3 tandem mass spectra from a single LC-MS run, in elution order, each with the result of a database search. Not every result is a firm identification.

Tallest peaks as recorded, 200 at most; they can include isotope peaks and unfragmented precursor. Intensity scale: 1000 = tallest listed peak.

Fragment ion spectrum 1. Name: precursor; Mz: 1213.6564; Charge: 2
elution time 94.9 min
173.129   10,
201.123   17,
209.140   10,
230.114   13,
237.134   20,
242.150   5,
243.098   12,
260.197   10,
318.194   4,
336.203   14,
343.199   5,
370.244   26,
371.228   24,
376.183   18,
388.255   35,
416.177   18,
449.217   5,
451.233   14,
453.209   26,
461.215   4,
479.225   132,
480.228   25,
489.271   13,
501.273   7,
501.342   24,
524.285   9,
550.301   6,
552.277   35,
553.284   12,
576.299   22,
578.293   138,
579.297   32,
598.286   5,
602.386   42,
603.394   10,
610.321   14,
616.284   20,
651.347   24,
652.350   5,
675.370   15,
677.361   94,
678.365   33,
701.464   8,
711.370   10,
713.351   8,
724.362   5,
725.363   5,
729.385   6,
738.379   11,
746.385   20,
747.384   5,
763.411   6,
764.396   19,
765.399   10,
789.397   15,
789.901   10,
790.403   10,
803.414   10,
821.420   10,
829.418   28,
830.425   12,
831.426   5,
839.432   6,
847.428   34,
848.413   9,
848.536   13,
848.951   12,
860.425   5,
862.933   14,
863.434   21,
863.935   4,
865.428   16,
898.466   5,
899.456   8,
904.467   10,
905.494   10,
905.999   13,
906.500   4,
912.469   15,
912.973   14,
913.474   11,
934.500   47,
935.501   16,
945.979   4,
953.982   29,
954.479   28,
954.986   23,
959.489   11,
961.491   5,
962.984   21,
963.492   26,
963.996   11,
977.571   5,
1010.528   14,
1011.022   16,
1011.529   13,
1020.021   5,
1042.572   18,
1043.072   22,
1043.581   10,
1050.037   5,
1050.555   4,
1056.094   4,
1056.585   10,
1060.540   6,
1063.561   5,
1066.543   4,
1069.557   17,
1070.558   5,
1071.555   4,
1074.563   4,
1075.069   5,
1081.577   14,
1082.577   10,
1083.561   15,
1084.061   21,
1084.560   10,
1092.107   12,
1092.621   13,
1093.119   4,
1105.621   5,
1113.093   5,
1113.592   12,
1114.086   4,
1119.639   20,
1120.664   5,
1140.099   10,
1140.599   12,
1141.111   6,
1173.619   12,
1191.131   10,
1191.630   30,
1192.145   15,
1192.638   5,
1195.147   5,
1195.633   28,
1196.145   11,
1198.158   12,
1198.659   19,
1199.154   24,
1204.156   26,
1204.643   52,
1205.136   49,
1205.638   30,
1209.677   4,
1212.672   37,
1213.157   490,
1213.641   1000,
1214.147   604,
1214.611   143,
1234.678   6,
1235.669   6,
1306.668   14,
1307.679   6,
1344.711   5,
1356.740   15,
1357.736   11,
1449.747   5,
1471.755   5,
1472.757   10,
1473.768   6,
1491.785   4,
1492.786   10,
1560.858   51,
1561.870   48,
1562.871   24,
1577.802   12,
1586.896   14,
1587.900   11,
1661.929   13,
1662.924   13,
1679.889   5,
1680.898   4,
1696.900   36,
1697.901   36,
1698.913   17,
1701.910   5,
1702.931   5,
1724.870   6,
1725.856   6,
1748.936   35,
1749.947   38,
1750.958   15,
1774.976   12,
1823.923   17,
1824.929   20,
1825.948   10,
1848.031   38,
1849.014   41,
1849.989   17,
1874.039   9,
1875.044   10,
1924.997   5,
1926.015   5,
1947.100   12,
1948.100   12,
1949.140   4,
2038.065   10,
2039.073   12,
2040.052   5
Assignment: TVTQADLPKDFKFPLNTNTFK with an M+1 precursor (confidence 0.65)
Labelled peaks: 610.321 (y5), 724.362 (y6), 934.500 (y8), 1081.577 (y9), 1209.677 (y10), 1356.740 (y11), 1471.755 (y12), 1696.900 (y14), 848.951 (y14(2+)), 905.494 (y15(2+)), 1924.997 (y16), 1113.093 (y19(2+)), 201.123 (b2), 501.273 (b5), 616.284 (b6), 729.385 (b7), 1069.557 (b10), 1344.711 (b12), 1491.785 (b13), 746.385 (b13(2+)), 1701.910 (b15), 1066.543 (b19(2+)), 1140.099 (b20(2+)), 1063.561 (y9-18), 1191.630 (y10-18), 1679.889 (y14-17), 598.286 (b6-18), 711.370 (b7-18), 173.129 (a2), 1204.156 (prec-18(2+)), 1204.643 (prec-17(2+)), 725.363 (y6 M+1), 905.999 (y15(2+) M+1), 906.500 (y15(2+) M+2), 935.501 (y8 M+1), 1070.558 (b10 M+1), 1071.555 (b10 M+2), 1082.577 (y9 M+1), 1113.592 (y19(2+) M+1), 1114.086 (y19(2+) M+2), 1140.599 (b20(2+) M+1), 1192.638 (y10-18 M+1), 1205.136 (prec-17(2+) M+1), 1205.638 (prec-17(2+) M+2), 1357.736 (y11 M+1), 1472.757 (y12 M+1), 1473.768 (y12 M+2), 1492.786 (b13 M+1), 1680.898 (y14-17 M+1), 1697.901 (y14 M+1), 1698.913 (y14 M+2), 1926.015 (y16 M+1)

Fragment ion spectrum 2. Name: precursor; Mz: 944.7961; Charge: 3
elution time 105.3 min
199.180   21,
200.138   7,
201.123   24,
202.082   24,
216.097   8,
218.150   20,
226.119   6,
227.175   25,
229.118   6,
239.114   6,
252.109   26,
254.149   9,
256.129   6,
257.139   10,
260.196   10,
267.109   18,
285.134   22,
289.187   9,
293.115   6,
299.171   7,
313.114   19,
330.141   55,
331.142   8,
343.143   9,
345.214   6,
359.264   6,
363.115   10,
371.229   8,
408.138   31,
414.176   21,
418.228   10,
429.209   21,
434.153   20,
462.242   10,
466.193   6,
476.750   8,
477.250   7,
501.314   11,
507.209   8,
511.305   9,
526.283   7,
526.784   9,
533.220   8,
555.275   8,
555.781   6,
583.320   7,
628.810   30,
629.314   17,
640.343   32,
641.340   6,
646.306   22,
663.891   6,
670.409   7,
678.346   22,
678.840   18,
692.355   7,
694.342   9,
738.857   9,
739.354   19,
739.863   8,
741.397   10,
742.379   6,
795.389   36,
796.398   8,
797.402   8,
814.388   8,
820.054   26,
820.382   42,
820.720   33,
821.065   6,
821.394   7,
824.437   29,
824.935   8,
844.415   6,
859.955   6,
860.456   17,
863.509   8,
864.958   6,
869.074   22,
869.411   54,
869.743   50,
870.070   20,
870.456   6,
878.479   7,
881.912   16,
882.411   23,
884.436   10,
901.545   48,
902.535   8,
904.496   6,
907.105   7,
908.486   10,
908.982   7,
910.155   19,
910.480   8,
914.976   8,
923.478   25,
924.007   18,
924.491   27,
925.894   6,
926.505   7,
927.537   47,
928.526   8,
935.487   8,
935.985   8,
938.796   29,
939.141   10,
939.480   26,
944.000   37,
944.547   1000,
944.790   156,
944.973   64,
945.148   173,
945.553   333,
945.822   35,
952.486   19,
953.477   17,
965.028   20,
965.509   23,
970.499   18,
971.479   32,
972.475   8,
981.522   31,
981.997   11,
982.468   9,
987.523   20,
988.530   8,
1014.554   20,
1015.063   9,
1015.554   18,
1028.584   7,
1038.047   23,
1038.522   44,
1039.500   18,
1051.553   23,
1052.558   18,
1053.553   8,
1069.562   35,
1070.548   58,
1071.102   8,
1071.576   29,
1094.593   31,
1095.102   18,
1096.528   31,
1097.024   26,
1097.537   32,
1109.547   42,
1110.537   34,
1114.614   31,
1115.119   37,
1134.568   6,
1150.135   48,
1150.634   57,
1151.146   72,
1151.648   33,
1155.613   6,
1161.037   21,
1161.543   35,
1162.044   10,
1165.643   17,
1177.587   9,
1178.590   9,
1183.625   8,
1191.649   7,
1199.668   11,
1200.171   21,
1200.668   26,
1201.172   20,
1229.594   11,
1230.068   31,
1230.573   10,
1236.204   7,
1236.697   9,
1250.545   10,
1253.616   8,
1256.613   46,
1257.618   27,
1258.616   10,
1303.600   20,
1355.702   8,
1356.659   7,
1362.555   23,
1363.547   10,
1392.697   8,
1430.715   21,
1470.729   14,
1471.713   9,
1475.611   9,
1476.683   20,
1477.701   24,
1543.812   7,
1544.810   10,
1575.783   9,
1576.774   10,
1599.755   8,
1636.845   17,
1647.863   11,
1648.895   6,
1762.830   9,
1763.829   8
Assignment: LLFHETQTVYEDVFADKTFEEAAK with an M+1 precursor (confidence 0.99)
Molecular formula: C130H191N29O42
Bond coverage: 19 of 23
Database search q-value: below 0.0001
Source protein: Glutathione transferase (NEMVEDRAFT_v1g188039, A7SC12)
Protein positions: 24-47
Labelled peaks: 218.150 (y2), 289.187 (y3), 418.228 (y4), 694.342 (y6), 795.389 (y7), 923.478 (y8), 462.242 (y8(2+)), 1038.522 (y9), 1109.547 (y10), 555.275 (y10(2+)), 1256.613 (y11), 628.810 (y11(2+)), 1355.702 (y12), 678.346 (y12(2+)), 1470.729 (y13), 1599.755 (y14), 1762.830 (y15), 881.912 (y15(2+)), 1096.528 (y19(2+)), 1161.037 (y20(2+)), 1229.594 (y21(2+)), 820.054 (y21(3+)), 869.074 (y22(3+)), 227.175 (b2), 511.305 (b4), 640.343 (b5), 741.397 (b6), 970.499 (b8), 1069.562 (b9), 1476.683 (b12), 738.857 (b12(2+)), 1575.783 (b13), 200.138 (y2-18), 201.123 (y2-17), 952.486 (b8-18), 953.477 (b8-17), 476.750 (b8-18(2+)), 1051.553 (b9-18), 526.283 (b9-18(2+)), 526.784 (b9-17(2+)), 1134.568 (b19-17(2+)), 199.180 (a2), 938.796 (prec-17(3+)), 408.138 (int YED), 414.176 (int FHE), 507.209 (int VYED), 477.250 (b8-18(2+) M+1), 555.781 (y10(2+) M+1), 629.314 (y11(2+) M+1), 739.354 (b12(2+) M+1), 796.398 (y7 M+1), 797.402 (y7 M+2), 820.382 (y21(3+) M+1), 820.720 (y21(3+) M+2), 869.411 (y22(3+) M+1), 869.743 (y22(3+) M+2), 870.070 (y22(3+) M+3), 882.411 (y15(2+) M+1), 1052.558 (b9-18 M+1), 1053.553 (b9-18 M+2), 1097.024 (y19(2+) M+1), 1161.543 (y20(2+) M+1), 1162.044 (y20(2+) M+2), 1257.618 (y11 M+1), 1258.616 (y11 M+2), 1576.774 (b13 M+1), 1763.829 (y15 M+1)

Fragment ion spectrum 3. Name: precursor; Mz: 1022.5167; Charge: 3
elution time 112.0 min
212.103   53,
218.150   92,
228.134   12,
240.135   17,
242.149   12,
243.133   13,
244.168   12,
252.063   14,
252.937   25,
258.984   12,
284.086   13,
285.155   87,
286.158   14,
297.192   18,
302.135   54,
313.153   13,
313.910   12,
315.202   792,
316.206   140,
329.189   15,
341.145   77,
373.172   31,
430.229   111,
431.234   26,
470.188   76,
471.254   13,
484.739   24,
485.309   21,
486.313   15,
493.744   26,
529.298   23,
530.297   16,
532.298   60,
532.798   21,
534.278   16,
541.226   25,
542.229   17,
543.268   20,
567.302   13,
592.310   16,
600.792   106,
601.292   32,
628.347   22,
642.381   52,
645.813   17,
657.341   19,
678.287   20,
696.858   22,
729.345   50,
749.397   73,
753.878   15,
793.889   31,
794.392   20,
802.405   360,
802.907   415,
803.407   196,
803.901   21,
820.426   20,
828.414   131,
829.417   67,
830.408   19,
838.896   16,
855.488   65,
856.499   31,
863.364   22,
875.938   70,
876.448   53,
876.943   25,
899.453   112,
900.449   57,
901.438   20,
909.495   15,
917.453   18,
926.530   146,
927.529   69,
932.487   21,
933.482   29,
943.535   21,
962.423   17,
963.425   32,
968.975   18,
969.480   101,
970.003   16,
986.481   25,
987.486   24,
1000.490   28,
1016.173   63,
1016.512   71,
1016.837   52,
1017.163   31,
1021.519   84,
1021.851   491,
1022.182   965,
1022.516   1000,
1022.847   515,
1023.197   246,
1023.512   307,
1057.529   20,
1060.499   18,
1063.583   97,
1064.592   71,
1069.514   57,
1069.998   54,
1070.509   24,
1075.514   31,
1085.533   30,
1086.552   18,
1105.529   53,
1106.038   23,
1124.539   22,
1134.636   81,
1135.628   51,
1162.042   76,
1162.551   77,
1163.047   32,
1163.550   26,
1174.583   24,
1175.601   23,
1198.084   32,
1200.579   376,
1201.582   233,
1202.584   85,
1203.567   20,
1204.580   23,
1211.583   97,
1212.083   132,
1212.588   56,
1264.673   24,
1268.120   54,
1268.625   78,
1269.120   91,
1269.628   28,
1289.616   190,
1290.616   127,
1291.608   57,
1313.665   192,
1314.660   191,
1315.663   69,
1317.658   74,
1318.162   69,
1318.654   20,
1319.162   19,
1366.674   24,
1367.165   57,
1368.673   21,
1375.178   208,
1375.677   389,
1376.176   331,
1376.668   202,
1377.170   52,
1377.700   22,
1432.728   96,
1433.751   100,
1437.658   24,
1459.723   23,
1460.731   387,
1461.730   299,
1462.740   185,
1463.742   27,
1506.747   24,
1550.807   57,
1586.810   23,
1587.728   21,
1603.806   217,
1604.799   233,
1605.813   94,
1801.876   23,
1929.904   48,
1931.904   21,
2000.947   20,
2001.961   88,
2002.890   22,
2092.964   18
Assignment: AREWWVASVDLFPNEEAHANVIVDPAK with an M+2 precursor (confidence 0.99)
Molecular formula: C140H207N37O41
Bond coverage: 20 of 26
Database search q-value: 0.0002
Source protein: Dihydropteridine reductase (NEMVEDRAFT_v1g242045, A7S0R5)
Protein positions: 29-55
Labelled peaks: 218.150 (y2), 315.202 (y3), 430.229 (y4), 529.298 (y5), 642.381 (y6), 855.488 (y8), 926.530 (y9), 1063.583 (y10), 532.298 (y10(2+)), 1134.636 (y11), 696.858 (y13(2+)), 1506.747 (y14), 753.878 (y14(2+)), 1603.806 (y15), 802.405 (y15(2+)), 875.938 (y16(2+)), 932.487 (y17(2+)), 543.268 (b4), 729.345 (b5), 828.414 (b6), 899.453 (b7), 986.481 (b8), 493.744 (b8(2+)), 1200.579 (b10), 600.792 (b10(2+)), 1313.665 (b11), 657.341 (b11(2+)), 1460.731 (b12), 1929.904 (b16), 2000.947 (b17), 1069.514 (b18(2+)), 1162.042 (b20(2+)), 1211.583 (b21(2+)), 1268.120 (b22(2+)), 1317.658 (b23(2+)), 1375.178 (b24(2+)), 297.192 (y3-18), 909.495 (y9-17), 1375.677 (y13-17), 793.889 (y15-17(2+)), 484.739 (b8-18(2+)), 534.278 (b9-18(2+)), 1060.499 (b18-18(2+)), 329.189 (a3), 1432.728 (a12), 1016.173 (prec-17(3+)), 1021.851 (prec(3+)), 212.103 (int PN), 285.155 (int ANV), 302.135 (int SVD), 341.145 (int PNE), 373.172 (int ASVD), 470.188 (int PNEE), 541.226 (int PNEEA), 678.287 (int PNEEAH), 286.158 (int ANV M+1), 316.206 (y3 M+1), 431.234 (y4 M+1), 530.297 (y5 M+1), 532.798 (y10(2+) M+1), 542.229 (int PNEEA M+1), 601.292 (b10(2+) M+1), 794.392 (y15-17(2+) M+1), 802.907 (y15(2+) M+1), 803.407 (y15(2+) M+2), 829.417 (b6 M+1), 856.499 (y8 M+1), 900.449 (b7 M+1), 927.529 (y9 M+1), 987.486 (b8 M+1), 1016.512 (prec-17(3+) M+1), 1022.182 (prec(3+) M+1), 1022.516 (prec(3+) M+2), 1022.847 (prec(3+) M+3), 1064.592 (y10 M+1), 1162.551 (b20(2+) M+1), 1163.047 (b20(2+) M+2), 1163.550 (b20(2+) M+3), 1201.582 (b10 M+1), 1202.584 (b10 M+2), 1212.083 (b21(2+) M+1), 1212.588 (b21(2+) M+2), 1268.625 (b22(2+) M+1), 1269.120 (b22(2+) M+2), 1269.628 (b22(2+) M+3), 1314.660 (b11 M+1), 1315.663 (b11 M+2), 1318.162 (b23(2+) M+1), 1318.654 (b23(2+) M+2), 1319.162 (b23(2+) M+3), 1461.730 (b12 M+1), 1462.740 (b12 M+2), 1463.742 (b12 M+3), 1604.799 (y15 M+1), 1605.813 (y15 M+2), 2001.961 (b17 M+1)

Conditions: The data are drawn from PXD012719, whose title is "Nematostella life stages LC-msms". Species sampled: Nematostella vectensis. Proteins were cut into peptides with trypsin. Acquisition details: instrument Q Exactive, fragmentation HCD.